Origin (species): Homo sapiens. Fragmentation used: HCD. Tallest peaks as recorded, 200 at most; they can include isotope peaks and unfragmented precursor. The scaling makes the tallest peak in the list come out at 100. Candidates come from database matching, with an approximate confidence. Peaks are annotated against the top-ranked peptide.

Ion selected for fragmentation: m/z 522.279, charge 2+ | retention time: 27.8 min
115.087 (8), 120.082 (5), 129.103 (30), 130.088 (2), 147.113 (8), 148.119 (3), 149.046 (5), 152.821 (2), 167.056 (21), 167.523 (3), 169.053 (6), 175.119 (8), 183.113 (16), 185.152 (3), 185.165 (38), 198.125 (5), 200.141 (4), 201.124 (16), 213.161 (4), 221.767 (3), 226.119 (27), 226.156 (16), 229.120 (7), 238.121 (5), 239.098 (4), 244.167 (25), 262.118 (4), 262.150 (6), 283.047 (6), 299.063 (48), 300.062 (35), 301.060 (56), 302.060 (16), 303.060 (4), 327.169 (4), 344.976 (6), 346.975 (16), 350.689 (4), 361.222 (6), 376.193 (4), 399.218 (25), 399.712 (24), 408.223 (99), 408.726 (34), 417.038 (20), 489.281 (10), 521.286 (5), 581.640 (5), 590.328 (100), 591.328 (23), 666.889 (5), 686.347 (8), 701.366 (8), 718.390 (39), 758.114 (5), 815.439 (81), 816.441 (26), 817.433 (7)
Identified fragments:
- y_1, 175.119
- internal-PQ-CO, 198.125
- a_2, 201.124
- internal-PQ, 226.119
- b_2, 229.120
- y_2, 262.150
- internal-PQT, 327.169
- y_6-H2O^2+, 350.689
- y_3, 361.222
- y_7-H2O^2+, 399.218
- y_7-NH3^2+, 399.712
- y_7^2+, 408.223
- y_7^2+ 13C, 408.726
- y_4, 489.281
- y_5, 590.328
- y_5 13C, 591.328
- y_6-NH3, 701.366
- y_6, 718.390
- y_7, 815.439
- y_7 13C, 816.441
Rank 1: IDPQTQVSR, 0.99
Calculated monoisotopic mass: 1042.5407 Da
Matched intensity: 54%
Source protein: DCC-interacting protein 13-beta (APPL2, Q8NEU8)
Neutral mass: 1042.543 Da
Order not fixed by the main ion series: I1-D2